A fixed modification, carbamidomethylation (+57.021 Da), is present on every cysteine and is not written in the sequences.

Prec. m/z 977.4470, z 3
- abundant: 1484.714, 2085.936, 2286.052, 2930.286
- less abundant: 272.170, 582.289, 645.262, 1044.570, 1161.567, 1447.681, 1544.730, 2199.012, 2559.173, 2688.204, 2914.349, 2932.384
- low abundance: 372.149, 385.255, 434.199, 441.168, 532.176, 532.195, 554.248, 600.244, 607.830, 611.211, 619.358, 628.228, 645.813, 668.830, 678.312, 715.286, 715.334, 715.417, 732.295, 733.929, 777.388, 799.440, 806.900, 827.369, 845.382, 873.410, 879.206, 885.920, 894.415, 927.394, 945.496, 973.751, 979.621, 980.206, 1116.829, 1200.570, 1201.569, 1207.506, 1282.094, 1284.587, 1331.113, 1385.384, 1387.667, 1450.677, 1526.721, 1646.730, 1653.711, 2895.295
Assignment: NQECISLPENVCGESWHLVGNSCLK - 0.90
Modifications: only the fixed ones
Molecular formula: C122H192N36O42S3
Calculated monoisotopic mass: 2929.3157 Da
Matched intensity: 32%
Bond coverage: 9 of 24
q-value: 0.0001
Residues whose order the peaks leave open: N1-Q2, P8-N10, C12-L18, V19-K25
Labelled peaks:
- 2085.936: y18+
- 2286.052: y20+
- 2559.173: y22+
- 2688.204: y23+
- 2199.012: y19+
- 645.262: b5+
- 532.176: b4+
- 845.382: b7+
- 732.295: b6+
- 1646.730: y14+
- 777.388: y7+
- 827.369: b7-H2O+
- 372.149: b3+
- 873.410: y15++
- 600.244: int. PENVC
- 1284.587: b11+

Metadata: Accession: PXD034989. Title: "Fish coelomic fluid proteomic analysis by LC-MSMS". Enzyme: trypsin. Acquisition instrument: timsTOF Pro.